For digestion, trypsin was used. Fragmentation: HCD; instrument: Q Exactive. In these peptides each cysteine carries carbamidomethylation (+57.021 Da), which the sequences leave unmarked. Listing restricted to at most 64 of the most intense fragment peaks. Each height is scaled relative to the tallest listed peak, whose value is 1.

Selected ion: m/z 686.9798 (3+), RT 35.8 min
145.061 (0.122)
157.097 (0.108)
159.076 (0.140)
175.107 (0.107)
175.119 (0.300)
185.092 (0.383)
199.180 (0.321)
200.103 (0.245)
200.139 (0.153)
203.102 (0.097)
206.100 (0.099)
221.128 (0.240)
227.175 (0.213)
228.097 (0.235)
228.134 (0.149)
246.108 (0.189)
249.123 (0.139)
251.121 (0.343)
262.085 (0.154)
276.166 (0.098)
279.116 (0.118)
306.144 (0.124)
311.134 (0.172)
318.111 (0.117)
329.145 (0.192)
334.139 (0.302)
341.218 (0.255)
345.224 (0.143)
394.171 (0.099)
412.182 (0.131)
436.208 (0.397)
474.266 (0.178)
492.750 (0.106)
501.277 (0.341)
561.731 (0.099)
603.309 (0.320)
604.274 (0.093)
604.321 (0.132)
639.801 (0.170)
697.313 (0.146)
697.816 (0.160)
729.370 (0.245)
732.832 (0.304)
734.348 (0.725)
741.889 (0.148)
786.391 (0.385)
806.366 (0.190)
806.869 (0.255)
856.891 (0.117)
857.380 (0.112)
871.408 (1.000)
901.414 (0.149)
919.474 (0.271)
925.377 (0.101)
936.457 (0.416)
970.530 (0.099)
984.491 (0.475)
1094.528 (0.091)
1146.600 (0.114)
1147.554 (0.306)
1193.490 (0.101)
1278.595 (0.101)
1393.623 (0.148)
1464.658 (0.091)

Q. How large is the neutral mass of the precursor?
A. M = (m/z − 1.00728) × 3 = 2057.918 Da.

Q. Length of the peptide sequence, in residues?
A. 18 residues long.

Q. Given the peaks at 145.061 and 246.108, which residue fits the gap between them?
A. The peaks are 101.047 apart, matching threonine (T) with residue mass 101.048.

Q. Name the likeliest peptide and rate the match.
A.
- SGTTTFADMYLHMEEVAR (99%)

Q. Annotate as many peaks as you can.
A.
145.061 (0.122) b2
157.097 (0.108) ?
159.076 (0.140) GT internal
175.107 (0.107) TT-CO internal
175.119 (0.300) y1
185.092 (0.383) TT-H2O internal
199.180 (0.321) ?
200.103 (0.245) ?
200.139 (0.153) ?
203.102 (0.097) TT internal
206.100 (0.099) ?
221.128 (0.240) TF-CO internal
227.175 (0.213) ?
228.097 (0.235) b3-H2O
228.134 (0.149) ?
246.108 (0.189) b3
249.123 (0.139) TF internal
251.121 (0.343) ?
262.085 (0.154) ?
276.166 (0.098) ?
279.116 (0.118) ?
306.144 (0.124) ?
311.134 (0.172) ?
318.111 (0.117) ADM internal
329.145 (0.192) b4-H2O
334.139 (0.302) FAD internal
341.218 (0.255) ?
345.224 (0.143) y3
394.171 (0.099) ?
412.182 (0.131) ?
436.208 (0.397) y7^2
474.266 (0.178) y4
492.750 (0.106) y8^2
501.277 (0.341) ?
561.731 (0.099) ?
603.309 (0.320) y5
604.274 (0.093) ?
604.321 (0.132) ?
639.801 (0.170) y10^2
697.313 (0.146) y11^2
697.816 (0.160) y11^2 M+1
729.370 (0.245) ?
732.832 (0.304) y12^2
734.348 (0.725) y6
741.889 (0.148) ?
786.391 (0.385) ?
806.366 (0.190) y13^2
806.869 (0.255) y13^2 M+1
856.891 (0.117) y14^2
857.380 (0.112) ?
871.408 (1.000) y7
901.414 (0.149) ?
919.474 (0.271) ?
925.377 (0.101) ?
936.457 (0.416) ?
970.530 (0.099) ?
984.491 (0.475) y8
1094.528 (0.091) ?
1146.600 (0.114) ?
1147.554 (0.306) y9
1193.490 (0.101) ?
1278.595 (0.101) y10
1393.623 (0.148) y11
1464.658 (0.091) y12

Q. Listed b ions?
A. b2 and b3.

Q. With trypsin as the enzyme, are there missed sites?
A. No.